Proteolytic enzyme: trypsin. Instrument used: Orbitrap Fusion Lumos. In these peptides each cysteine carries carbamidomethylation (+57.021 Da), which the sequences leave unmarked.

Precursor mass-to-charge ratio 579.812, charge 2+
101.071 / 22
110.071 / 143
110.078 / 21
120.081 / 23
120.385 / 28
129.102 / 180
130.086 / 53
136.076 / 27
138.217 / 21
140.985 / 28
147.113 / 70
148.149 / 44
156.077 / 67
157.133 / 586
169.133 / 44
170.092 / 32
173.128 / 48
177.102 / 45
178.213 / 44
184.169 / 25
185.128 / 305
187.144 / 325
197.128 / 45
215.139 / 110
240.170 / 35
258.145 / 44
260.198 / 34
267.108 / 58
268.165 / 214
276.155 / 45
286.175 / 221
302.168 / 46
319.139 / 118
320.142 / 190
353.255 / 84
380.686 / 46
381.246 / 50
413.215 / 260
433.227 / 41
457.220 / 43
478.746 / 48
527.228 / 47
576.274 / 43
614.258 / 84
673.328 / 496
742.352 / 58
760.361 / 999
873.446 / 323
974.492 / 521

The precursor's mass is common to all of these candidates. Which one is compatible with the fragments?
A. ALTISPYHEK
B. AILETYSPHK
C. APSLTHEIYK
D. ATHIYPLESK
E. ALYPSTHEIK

Final answer: A, ALTISPYHEK. b and y ions that find a matching peak: 11 for A, 3 for B, 1 for C, 1 for D and 4 for E.

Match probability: 99%
Marked peaks:
imm. H: 110.071
y1-H2O: 129.102
y1-NH3: 130.086
imm. Y: 136.076
y1: 147.113
a2: 157.133
b2: 185.128
int LT-CO: 187.144
int LT-H2O: 197.128
int LT: 215.139
y2-H2O: 258.145
int HE: 267.108
b3-H2O: 268.165
y2: 276.155
b3: 286.175
int TIS: 302.168
y6²⁺: 380.686
b4-H2O: 381.246
y3: 413.215
b8-H2O²⁺: 433.227
y8-H2O²⁺: 478.746
int PYHE: 527.228
y4: 576.274
y5: 673.328
y6-H2O: 742.352
y6: 760.361
y7: 873.446
y8: 974.492